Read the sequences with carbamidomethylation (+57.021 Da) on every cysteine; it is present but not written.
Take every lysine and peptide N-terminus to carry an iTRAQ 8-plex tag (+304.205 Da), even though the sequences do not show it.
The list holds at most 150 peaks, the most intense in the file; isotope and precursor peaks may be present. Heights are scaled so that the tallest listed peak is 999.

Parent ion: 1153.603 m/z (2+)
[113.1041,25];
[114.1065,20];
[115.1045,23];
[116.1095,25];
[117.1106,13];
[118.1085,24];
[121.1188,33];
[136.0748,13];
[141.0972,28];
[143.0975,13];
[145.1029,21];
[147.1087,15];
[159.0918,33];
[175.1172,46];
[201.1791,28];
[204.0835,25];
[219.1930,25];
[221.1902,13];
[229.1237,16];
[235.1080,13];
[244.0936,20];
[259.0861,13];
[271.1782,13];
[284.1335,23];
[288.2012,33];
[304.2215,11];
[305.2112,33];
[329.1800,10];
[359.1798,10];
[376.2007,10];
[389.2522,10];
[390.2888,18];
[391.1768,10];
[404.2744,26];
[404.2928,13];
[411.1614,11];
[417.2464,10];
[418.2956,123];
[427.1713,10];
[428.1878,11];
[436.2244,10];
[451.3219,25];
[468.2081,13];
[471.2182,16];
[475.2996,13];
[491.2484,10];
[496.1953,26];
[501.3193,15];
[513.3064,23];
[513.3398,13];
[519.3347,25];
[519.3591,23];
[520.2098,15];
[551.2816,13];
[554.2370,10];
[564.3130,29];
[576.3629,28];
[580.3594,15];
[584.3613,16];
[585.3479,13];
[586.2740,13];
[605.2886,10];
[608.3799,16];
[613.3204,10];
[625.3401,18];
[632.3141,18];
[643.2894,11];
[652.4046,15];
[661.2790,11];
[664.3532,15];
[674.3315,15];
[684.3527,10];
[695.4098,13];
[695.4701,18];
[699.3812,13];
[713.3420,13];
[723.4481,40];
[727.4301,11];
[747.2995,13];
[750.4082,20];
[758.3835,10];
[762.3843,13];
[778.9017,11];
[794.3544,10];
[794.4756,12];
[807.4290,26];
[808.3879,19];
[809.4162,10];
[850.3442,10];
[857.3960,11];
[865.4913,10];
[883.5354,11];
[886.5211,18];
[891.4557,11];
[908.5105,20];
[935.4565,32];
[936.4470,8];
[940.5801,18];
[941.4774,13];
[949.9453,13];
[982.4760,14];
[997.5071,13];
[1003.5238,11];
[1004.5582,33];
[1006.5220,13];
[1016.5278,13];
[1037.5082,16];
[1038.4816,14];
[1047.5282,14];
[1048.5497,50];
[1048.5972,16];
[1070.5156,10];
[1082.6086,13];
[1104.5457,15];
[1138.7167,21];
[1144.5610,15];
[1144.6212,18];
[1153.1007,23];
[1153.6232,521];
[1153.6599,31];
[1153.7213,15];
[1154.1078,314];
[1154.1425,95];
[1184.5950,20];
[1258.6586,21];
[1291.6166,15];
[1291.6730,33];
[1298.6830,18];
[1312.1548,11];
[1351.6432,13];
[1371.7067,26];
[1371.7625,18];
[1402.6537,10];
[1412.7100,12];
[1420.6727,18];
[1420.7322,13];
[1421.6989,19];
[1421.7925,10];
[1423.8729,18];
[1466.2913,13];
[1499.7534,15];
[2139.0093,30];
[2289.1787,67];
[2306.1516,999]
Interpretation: LTGFYENEIQGWFEIR
Match probability: 0.99
Mods: only the fixed ones
Elemental formula: C101[13C]7H156N25[15N]O30
Calculated mass: 2305.1686 Da
Matched intensity: 41%
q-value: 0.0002
Protein: Kunitz-type trypsin inhibitor (Ahy_B09g095435, A0A444XDS8)
Organism: Arachis hypogaea
Peaks accounted for: 113.1041 -> reporter ion; 114.1065 -> reporter ion; 115.1045 -> reporter ion; 116.1095 -> reporter ion; 117.1106 -> reporter ion; 118.1085 -> reporter ion; 121.1188 -> reporter ion; 136.0748 -> imm(Y); 159.0918 -> imm(W); 175.1172 -> y1; 271.1782 -> y2-NH3; 288.2012 -> y2; 305.2112 -> tag ion; 417.2464 -> y3; 418.2956 -> b1; 519.3347 -> b2; 564.3130 -> y4; 576.3629 -> b3; 723.4481 -> b4; 750.4082 -> y5; 807.4290 -> y6; 857.3960 -> y13-NH3++; 935.4565 -> y7; 997.5071 -> b6-H2O; 1048.5497 -> y8; 1144.5610 -> precursor-H2O++; 1291.6166 -> y10; 1371.7067 -> b9; 1402.6537 -> y11-H2O; 1420.6727 -> y11; 1499.7534 -> b10; 2306.1516 -> precursor

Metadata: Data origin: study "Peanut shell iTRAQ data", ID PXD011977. The origin of the sample is Arachis hypogaea. Proteolysis was carried out with trypsin. MS/MS acquired on TripleTOF 5600.